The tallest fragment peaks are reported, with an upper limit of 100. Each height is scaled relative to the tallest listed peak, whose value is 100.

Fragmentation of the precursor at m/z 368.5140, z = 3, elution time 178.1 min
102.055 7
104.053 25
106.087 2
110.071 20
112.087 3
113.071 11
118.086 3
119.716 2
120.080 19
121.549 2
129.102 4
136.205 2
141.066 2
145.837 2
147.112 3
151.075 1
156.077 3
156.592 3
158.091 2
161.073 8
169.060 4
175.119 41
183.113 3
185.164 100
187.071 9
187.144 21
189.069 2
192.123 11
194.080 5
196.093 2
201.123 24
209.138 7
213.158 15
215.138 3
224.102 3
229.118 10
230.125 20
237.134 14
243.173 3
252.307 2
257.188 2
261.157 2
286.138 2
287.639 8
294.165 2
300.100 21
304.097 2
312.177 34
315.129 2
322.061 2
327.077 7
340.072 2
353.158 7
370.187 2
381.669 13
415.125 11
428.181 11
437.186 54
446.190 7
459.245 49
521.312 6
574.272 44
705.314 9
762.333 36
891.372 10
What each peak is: 175.12 y1 +R; 312.18 y2 +H; 156.59 y2 2+; 459.25 y3 +F; 230.13 y3 2+; 574.27 y4 +D; 287.64 y4 2+; 705.31 y5 +M; 353.16 y5 2+; 762.33 y6 +G; 381.67 y6 2+; 891.37 y7 +E; 446.19 y7 2+; 213.16 b2 +LV; 158.09 y1-NH3; 294.17 y2-H2O; 437.19 y7-H2O 2+; 185.16 a2; 161.07 int(GM-CO); 169.06 int(EG-H2O); 187.07 int(EG); 189.07 int(GM); 201.12 int(VE-CO); 229.12 int(VE); 286.14 int(VEG); 304.10 int(GMD); 102.06 imm E; 104.05 imm M; 110.07 imm H; 112.09 imm R-NH3; 120.08 imm F
Likeliest peptide: LVEGMDFHR
Probability: 0.99
Modified residues: none; Chemical formula: C48H74N14O14S; Calculated mass: 1102.5230 Da; Explained intensity: 77%; Bonds covered: 7 of 8; Neutral mass: 1102.520 Da; Residues the ladder does not order: L1-V2

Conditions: Sample source (organism): Homo sapiens. Fragmented using HCD.